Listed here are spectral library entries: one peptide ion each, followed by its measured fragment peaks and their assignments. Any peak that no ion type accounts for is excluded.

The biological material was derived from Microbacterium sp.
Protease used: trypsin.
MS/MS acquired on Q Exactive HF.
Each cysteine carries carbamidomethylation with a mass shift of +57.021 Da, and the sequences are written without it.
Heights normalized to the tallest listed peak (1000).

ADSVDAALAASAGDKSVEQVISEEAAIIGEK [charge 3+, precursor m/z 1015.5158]
240.098, 113 int EQ-H2O
256.093, 220 b3-H2O
258.108, 292 int EQ
274.103, 175 b3
333.177, 626 y3
355.162, 229 b4-H2O
446.261, 632 y4
470.188, 163 b5-H2O
488.200, 227 b5
541.223, 163 b6-H2O
559.238, 151 b6
559.346, 251 y5
612.256, 124 b7-H2O
630.271, 235 b7
630.382, 218 y6
701.425, 245 y7
725.345, 111 b8-H2O
743.359, 209 b8
814.392, 162 b9
830.467, 271 y8
885.431, 127 b10
959.502, 252 y9
1046.537, 1000 y10
1159.622, 873 y11
1258.685, 220 y12
1515.796, 148 y14
1529.762, 118 b17
1658.801, 103 b18
How sure: 0.99

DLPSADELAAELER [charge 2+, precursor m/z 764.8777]
175.119, 993 y1
201.124, 1000 a2
229.119, 156 b2
371.156, 351 int PSAD
546.286, 146 y4
617.324, 197 y5
688.360, 371 y6
801.443, 394 y7
1045.516, 331 y9
1203.582, 151 y11
How sure: 0.99

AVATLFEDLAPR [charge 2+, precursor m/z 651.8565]
102.056, 136 immonium E
120.081, 662 immonium F
143.118, 1000 a2
145.097, 51 int AT-CO
171.113, 877 b2
173.092, 190 int AT
175.119, 281 y1
187.144, 225 int TL-CO
197.129, 78 int TL-H2O
215.139, 57 int TL
242.150, 240 b3
255.145, 164 y2-NH3
272.171, 316 y2
325.187, 199 b4-H2O
343.204, 289 b4
456.293, 442 y4
571.324, 262 y5
700.362, 366 y6
847.432, 973 b8
960.511, 412 b9
1061.555, 307 y9
1114.580, 64 y10-H2O
1132.607, 448 y10
How sure: 0.99

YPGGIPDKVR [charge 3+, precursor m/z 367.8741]
84.082, 60 immonium K-NH3
86.097, 1000 immonium L/I
112.087, 41 immonium R-NH3
127.087, 15 int PG-CO
136.076, 934 immonium Y
155.082, 83 int PG
158.093, 24 y1-NH3
175.119, 235 y1
212.103, 216 int PGG
233.130, 24 a2
274.187, 279 y2
325.186, 130 int PGGI
402.281, 146 y3
500.285, 61 y4-NH3
517.311, 66 y4
597.342, 14 y5-NH3
614.362, 364 y5
841.491, 76 y8
How sure: 0.99